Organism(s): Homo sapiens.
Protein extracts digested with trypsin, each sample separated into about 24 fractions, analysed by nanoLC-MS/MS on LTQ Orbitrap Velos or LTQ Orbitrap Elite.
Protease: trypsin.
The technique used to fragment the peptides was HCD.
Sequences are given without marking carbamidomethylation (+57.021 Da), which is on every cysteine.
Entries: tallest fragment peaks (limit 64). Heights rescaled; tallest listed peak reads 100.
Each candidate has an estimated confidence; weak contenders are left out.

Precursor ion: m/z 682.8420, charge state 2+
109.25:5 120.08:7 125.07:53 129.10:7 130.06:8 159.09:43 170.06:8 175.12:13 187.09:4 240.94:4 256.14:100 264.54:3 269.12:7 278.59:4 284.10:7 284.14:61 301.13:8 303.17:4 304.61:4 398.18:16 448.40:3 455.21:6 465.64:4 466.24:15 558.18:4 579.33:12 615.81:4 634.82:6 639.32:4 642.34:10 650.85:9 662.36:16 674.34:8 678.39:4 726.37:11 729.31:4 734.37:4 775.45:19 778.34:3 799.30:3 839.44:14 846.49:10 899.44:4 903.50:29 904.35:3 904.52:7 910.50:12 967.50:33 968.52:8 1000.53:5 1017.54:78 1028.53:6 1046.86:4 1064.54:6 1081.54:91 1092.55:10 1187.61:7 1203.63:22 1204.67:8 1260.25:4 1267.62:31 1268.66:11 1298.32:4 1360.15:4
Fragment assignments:
mz,ion
175.12,y1
303.17,y2
466.24,y3
579.33,y4
726.37,y5
839.44,y6
910.50,y7
967.50,y8
1081.54,y9
1267.62,y10
284.14,b2
398.18,b3
455.21,b4
639.32,b6
899.44,b8
662.36,y5-CH4SO
775.45,y6-CH4SO
903.50,y8-CH4SO
1017.54,y9-CH4SO
1203.63,y10-CH4SO
256.14,a2
650.85,precursor-CH4SO^2
674.34,precursor-NH3^2
301.13,WN internal
159.09,imm. W
Best hit: PWNGALM(+15.99)LYQR, probability 99%
Calculated mass: 1363.6707 Da | Explained intensity: 71% | Source protein: Receptor expression-enhancing protein 6 (REEP6, Q96HR9) | Position in protein: 128-138 | Species: Homo sapiens